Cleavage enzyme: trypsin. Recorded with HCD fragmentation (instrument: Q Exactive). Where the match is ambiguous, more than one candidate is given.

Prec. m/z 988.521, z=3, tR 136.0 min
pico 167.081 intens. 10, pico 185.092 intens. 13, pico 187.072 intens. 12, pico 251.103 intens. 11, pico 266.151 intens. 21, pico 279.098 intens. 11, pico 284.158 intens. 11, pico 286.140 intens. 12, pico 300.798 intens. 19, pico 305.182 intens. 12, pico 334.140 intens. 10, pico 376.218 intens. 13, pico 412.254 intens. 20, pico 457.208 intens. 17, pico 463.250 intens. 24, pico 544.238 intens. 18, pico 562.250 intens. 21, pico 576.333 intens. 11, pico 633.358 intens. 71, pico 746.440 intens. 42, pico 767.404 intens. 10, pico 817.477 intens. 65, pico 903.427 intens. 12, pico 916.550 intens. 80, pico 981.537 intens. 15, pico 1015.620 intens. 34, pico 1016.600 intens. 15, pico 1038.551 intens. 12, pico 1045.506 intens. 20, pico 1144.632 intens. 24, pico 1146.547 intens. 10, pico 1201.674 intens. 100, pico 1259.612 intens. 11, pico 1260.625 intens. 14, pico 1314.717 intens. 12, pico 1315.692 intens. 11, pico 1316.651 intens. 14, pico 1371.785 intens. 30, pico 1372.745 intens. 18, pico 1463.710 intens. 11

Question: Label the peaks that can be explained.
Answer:
y3 +SAK: 305.182
y4 +A: 376.218
y5 +S: 463.250
y6 +L: 576.333
y7 +G: 633.358
y8 +L: 746.440
y9 +A: 817.477
y10 +V: 916.550
y11 +V: 1015.620
y13 +GE: 1201.674
y15 +GI: 1371.785
b2 +YD: 279.098
b5 +PSV: 562.250
b10: 1146.547
b12 +IG: 1316.651
b13 +F: 1463.710
b5-H2O: 544.238
a2: 251.103
int PS-H2O: 167.081
int PS: 185.092
int EG: 187.072
int PSV-H2O: 266.151
int PSV: 284.158
int DIG: 286.140
int GFE: 334.140
int PSVK: 412.254
int PPFD: 457.208

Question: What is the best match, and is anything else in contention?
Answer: YDPSVKPPFDIGFEGIGEVVALGLSASAK (99%)

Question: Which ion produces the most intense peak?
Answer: The ion observed at m/z 1201.674 is y13. It represents the last 13 residues (GEVVALGLSASAK), charge 1+.

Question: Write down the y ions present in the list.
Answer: y3, y4, y5, y6, y7, y8, y9, y10, y11, y13 and y15.

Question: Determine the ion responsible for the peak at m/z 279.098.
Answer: m/z 279.098 = b2; the first 2 residues (YD), charge 1+.